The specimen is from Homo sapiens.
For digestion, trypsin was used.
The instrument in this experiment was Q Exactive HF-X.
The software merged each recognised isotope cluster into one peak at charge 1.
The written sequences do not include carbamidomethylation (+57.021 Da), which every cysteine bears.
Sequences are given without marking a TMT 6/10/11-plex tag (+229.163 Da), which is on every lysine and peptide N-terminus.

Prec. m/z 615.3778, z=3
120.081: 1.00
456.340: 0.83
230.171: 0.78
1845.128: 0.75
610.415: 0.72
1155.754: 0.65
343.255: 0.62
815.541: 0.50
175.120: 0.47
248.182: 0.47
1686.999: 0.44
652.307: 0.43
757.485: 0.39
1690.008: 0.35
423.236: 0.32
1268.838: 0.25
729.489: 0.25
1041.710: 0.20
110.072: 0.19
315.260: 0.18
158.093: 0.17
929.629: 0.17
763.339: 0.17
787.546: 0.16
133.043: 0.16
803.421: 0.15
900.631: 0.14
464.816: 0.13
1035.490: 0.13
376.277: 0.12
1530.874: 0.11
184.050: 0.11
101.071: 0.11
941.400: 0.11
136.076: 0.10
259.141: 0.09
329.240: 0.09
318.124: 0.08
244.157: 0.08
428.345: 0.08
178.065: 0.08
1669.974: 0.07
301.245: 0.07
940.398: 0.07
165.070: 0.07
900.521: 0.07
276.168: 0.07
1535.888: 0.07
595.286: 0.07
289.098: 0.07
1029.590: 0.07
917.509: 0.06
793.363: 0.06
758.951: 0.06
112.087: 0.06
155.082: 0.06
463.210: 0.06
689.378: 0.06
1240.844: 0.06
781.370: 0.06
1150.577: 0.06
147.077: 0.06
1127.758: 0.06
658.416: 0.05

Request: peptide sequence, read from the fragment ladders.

Precursor m/z = 615.3778, charge = 3+, neutral mass = 1843.112 Da.

y-ion series, C-terminus onward, starting at 19.018 (water plus a proton):
y1 175.120: +156.102 = R
y3 463.210: +288.090 = a gap that fits C(+57.02) + Q (order open)
y5 689.378: +226.168 = maybe L/I + L/I
y6 803.421: +114.043 = N
y8 1029.590: +226.169 = maybe L/I + L/I
Gap from the last y ion to MH+: 814.53 = an open gap

b series | from N-terminus | start H+ (1.007):
b1 329.240: +328.233 = V with the terminal +229.16
b3 815.541: +486.301 = a gap that fits E + K(+229.16) (order open)
b5 1041.710: +226.169 = maybe L/I + L/I
b6 1155.754: +114.044 = N
b7 1268.838: +113.084 = L/I

Across the two ladders, b 1268.838 to the complement of y 463.210: 113.08 = L/I

What the steps support is V[486.301 Da][226.169 Da]NLL[288.090 Da]R; they leave the rest open. L is written for L/I.

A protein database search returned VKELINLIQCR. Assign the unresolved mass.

- K(tmt)E: calculated 486.300, observed 486.301
- LI: calculated 226.168, observed 226.169
- QC(cam): calculated 288.089, observed 288.090
Its calculated mass is 1843.112 Da, and the precursor gives 1843.112.

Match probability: 99%
Assignments: y1 (175.120), y3 (463.210), y5 (689.378), y6 (803.421), y8 (1029.590), b1 (329.240), b3 (815.541), b4++ (464.816), b5 (1041.710), b6 (1155.754), b7 (1268.838), y1-NH3 (158.093), y2-NH3 (318.124), a1 (301.245), a3 (787.546), a6 (1127.758), a7 (1240.844), imm(Q) (101.071), imm(R-NH3) (112.087), imm(C(cam)) (133.043), whole tag (230.171)